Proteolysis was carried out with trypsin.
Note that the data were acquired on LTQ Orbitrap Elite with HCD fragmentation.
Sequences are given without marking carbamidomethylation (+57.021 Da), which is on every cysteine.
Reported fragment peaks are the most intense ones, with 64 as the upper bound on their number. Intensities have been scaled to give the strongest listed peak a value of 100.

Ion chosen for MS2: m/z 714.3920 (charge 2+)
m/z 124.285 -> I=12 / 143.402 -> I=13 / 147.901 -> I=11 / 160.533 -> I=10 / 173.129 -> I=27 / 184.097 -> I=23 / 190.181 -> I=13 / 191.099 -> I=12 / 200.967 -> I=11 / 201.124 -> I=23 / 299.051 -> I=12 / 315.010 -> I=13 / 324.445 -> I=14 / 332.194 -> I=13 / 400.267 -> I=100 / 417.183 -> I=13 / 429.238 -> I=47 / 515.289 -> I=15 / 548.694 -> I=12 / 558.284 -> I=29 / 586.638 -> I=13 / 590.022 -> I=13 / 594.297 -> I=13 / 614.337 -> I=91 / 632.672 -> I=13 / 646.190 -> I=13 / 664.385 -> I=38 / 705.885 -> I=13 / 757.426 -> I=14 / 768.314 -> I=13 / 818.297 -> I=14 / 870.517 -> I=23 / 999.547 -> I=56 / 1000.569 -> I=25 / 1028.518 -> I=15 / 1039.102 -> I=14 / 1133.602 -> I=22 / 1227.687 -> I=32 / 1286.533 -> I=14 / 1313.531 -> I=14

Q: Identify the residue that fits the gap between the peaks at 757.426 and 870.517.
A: The step is 113.091; leucine or isoleucine (L/I) has residue mass 113.084 and matches it.

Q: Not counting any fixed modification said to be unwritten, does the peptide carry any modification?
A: Yes, record succinylation on K3.

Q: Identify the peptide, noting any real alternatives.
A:
1) TVK(+100.02)ELIEDPRK (high, 99%)

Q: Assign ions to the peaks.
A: y3+ (400.267), y4+ (515.289), y6+ (757.426), y7+ (870.517), y8+ (999.547), y9+ (1227.687), y9++ (614.337), b2+ (201.124), b3+ (429.238), b4+ (558.284), b8+ (1028.518), a2+ (173.129), p-NH3++ (705.885)